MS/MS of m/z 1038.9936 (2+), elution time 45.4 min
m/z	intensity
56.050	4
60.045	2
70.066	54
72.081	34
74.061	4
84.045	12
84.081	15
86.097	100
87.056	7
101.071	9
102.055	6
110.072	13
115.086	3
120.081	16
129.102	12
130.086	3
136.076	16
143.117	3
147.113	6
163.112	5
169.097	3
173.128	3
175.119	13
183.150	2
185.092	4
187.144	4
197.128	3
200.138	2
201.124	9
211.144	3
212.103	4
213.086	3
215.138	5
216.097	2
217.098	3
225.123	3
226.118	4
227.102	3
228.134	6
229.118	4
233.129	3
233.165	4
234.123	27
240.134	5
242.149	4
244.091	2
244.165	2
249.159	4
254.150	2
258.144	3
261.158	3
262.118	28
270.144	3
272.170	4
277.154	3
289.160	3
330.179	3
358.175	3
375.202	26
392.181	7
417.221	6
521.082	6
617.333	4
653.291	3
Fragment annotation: y1 at 175.119; y2 at 289.160; y3 at 417.221; y5 at 617.333; b2 at 262.118; b3 at 375.202; b5 at 653.291; b3-17 at 358.175; a1 at 87.056; a2 at 234.123; int TV-28 at 173.128; int VQ-28 at 200.138; int TV at 201.124; int VQ at 228.134; int DI at 229.118; int FL-28 at 233.165; int IAG at 242.149; int LY-28 at 249.159; int FL at 261.158; int LY at 277.154; int LYD at 392.181; imm. S at 60.045; imm. V at 72.081; imm. T at 74.061; imm. Q-17 at 84.045; imm. L/I at 86.097; imm. Q at 101.071; imm. F at 120.081; imm. Y at 136.076
Plausible peptides:
1. NFLYDIAGC[Propionamide]SGTFTVQNR [highly likely]
Calculated monoisotopic mass: 2075.9735 Da
Precursor mass error: -0.4 ppm
Matched intensity: 64%
Bonds covered: 7 of 17
From protein: GMP synthase [glutamine-hydrolyzing] (GMPS, P49915)
Protein's organism: Homo sapiens

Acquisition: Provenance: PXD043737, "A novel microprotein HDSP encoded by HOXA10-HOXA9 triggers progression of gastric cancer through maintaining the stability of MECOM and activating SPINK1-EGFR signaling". The sample is from Homo sapiens. The study asks whether the long noncoding RNA HOXA10-HOXA9 encodes a microprotein (HDSP) and how it drives gastric cancer. Mass spectrometry was used to confirm the endogenous HDSP peptide from gel bands of gastric cancer cells or specimens, to find proteins that bind HDSP or MECOM by Flag pull-down, and to find HLA-bound HDSP peptides. Digestion was done with trypsin. Fragmentation: HCD; instrument: Q Exactive HF.